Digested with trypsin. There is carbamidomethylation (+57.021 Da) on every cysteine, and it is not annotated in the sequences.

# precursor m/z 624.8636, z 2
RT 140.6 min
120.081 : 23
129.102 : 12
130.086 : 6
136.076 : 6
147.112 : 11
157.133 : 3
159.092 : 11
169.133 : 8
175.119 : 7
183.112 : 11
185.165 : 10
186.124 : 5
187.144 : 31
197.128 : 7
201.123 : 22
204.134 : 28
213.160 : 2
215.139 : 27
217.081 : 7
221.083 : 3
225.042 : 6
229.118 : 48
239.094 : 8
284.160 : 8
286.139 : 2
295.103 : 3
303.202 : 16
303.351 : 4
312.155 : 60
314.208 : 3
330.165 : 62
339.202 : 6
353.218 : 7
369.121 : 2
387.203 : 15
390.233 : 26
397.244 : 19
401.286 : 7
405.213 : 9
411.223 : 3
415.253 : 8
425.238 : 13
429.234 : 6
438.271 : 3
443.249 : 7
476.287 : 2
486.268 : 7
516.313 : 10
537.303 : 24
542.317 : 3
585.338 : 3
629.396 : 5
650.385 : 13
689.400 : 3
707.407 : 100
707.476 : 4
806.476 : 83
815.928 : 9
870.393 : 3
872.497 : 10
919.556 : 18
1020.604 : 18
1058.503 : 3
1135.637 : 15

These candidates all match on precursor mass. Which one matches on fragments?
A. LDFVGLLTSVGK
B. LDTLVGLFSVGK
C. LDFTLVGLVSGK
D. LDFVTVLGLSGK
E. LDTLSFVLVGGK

Candidate B, LDTLVGLFSVGK.

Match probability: 0.99
Peak assignments: 120.08 [imm F]; 129.10 [y1-18]; 130.09 [y1-17]; 147.11 [y1]; 185.17 [int(LV-28)]; 186.12 [y2-18]; 187.14 [int(TL-28)]; 197.13 [int(TL-18)]; 201.12 [a2]; 204.13 [y2]; 213.16 [int(LV)]; 215.14 [int(TL)]; 217.08 [int(DT)]; 229.12 [b2]; 303.20 [y3]; 312.16 [b3-18]; 314.21 [int(TLV)]; 330.17 [b3]; 390.23 [y4]; 405.21 [int(GLFS)]; 415.25 [a4]; 425.24 [b4-18]; 429.23 [int(DTLV)]; 443.25 [b4]; 537.30 [y5]; 542.32 [b5]; 650.39 [y6]; 689.40 [y7-18]; 707.41 [y7]; 806.48 [y8]; 919.56 [y9]; 1020.60 [y10]; 1135.64 [y11]